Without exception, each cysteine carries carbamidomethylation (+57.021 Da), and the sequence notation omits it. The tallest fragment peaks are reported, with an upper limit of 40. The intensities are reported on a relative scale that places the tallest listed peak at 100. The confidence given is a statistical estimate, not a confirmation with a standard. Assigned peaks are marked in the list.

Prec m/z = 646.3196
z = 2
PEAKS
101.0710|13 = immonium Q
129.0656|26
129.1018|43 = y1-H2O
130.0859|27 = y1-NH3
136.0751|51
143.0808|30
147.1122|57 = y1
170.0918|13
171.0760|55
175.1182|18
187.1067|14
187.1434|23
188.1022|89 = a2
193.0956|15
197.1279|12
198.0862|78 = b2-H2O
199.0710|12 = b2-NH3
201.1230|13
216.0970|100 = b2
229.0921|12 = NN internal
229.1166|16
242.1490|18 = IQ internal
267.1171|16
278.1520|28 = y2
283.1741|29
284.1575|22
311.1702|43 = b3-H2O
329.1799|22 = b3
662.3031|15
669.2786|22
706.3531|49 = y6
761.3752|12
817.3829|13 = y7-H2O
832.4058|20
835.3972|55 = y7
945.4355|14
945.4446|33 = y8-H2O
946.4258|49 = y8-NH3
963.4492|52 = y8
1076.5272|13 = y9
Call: NTIQESNNLMK - secure
Chemical formula: C52H90N16O20S; Mass error: +0.7 ppm; Bond coverage: 6 of 10; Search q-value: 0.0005; From protein: Ribosome-binding protein (DASC09_006670, A0AAV5QF23); Location: 187-197; Residues whose order the peaks leave open: N1-T2, S6-L9

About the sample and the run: Derived from Saccharomycopsis capsularis. Experimental condition: strain: Y-17639; genotype: wild type; material: cells; medium: YM agar; time: 24 days; condition: sporulation. Digestion was done with trypsin. Instrument = Q Exactive. Peaks come from MaxQuant's processed lists, in which most multiply charged fragments are given as 1+.